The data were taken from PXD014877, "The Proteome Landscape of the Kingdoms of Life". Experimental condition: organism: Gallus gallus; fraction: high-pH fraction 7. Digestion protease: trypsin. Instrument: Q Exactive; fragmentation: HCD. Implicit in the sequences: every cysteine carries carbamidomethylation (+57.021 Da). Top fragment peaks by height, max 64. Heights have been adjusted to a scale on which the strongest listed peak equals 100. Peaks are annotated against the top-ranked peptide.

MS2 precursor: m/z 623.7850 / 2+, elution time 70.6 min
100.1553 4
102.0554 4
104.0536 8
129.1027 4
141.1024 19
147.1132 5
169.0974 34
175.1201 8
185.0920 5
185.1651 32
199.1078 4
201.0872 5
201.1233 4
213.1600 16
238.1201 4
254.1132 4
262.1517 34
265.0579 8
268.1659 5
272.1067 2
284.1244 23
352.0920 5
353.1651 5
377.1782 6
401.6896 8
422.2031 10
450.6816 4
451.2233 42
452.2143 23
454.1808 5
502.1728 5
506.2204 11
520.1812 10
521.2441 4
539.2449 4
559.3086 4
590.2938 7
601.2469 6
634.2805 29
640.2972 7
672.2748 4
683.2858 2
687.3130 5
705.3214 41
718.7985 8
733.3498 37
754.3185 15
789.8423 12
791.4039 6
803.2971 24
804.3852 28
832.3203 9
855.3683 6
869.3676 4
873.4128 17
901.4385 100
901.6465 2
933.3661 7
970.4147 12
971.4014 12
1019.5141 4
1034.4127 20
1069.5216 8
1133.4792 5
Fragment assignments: 104.0536 Imm-M; 129.1027 y1-H2O; 147.1132 y1; 185.1651 a2; 213.1600 b2; 454.1808 y3; 601.2469 y4; 832.3203 y6; 869.3676 y7-CH4SO; 933.3661 y7; 970.4147 y8-CH4SO; 1034.4127 y8; 1133.4792 y9
Best match: IVTTCAFM(+15.99)CK
Confidence: 0.90
PTMs: oxidation on M8
Formula: C52H87N13O16S3
Theoretical neutral mass: 1245.5556 Da
Mass error: -0.1 ppm
Explained intensity: 16%
Bond coverage: 7 of 9
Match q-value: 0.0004
From protein: Putative glutamine amidotransferase like class 1 domain containing 3A-like1 (GATD3AL1, A0A8V0X8X3)
Position in protein: 279-288
Order not fixed by the main ion series: C5-A6, M8-C9